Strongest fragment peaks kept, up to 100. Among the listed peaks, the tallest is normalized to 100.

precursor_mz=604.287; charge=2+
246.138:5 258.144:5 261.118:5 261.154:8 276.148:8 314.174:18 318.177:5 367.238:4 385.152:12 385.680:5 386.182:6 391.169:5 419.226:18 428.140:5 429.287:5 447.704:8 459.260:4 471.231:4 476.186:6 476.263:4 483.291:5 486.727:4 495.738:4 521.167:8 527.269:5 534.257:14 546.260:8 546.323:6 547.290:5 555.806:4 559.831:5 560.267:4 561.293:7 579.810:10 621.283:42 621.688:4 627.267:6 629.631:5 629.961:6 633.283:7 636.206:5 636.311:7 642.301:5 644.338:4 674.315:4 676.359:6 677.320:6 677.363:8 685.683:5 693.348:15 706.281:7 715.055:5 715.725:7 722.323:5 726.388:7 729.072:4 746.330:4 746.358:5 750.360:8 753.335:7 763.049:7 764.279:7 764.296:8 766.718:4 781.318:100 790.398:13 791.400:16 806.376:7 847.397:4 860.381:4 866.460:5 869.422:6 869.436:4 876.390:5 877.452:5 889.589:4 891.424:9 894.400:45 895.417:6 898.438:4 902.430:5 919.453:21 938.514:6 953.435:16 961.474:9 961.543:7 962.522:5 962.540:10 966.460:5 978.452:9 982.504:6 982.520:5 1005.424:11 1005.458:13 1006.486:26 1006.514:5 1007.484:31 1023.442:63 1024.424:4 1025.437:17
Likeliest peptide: AIELC[+57.0215]SDTGNK [99%]
PTMs: carbamidomethylation on C5 | Elemental formula: C48H82N14O20S | Monoisotopic mass: 1206.5551 Da | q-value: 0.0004 | Order taken from the database: A1-I2, N10-K11
Peak identities: 261.154 = y_2+ +NK, 318.177 = y_3+ +G, 419.226 = y_4+ +T, 534.257 = y_5+ +D, 621.283 = y_6+ +S, 781.318 = y_7+ +C[+57.0215], 894.400 = y_8+ +L, 447.704 = y_8++, 1023.442 = y_9+ +E, 314.174 = b_3+ +AIE, 674.315 = b_6+ +LC[+57.0215]S, 764.296 = y_7-NH3+, 876.390 = y_8-H2O+, 1005.424 = y_9-H2O+

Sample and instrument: In terms of species, the sample is from Adineta vaga. Recorded for this sample: material: whole animal soluble protein extract. For digestion, trypsin was used. Spectra from timsTOF Pro.